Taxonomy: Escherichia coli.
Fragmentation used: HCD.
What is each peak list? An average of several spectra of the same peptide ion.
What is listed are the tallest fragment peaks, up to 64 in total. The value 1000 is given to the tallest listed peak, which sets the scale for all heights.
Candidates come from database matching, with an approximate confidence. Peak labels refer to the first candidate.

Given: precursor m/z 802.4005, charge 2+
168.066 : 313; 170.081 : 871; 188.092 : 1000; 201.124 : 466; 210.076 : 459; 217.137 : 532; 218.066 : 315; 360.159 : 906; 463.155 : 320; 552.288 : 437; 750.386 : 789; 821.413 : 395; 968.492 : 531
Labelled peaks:
ion	m/z
y5	552.288
y7	750.386
y8	821.413
y9	968.492
b3	360.159
a2	217.137
Peptide call: MIDLYFAPTPNGHK (high)
Modifications: none; Calculated monoisotopic mass: 1602.7864 Da; Share of listed intensity explained: 49%; Bonds covered: 5 of 13; From protein: Disulfide-bond oxidoreductase YfcG (yfcG, P77526); Position in protein: 1-14; Species: Escherichia coli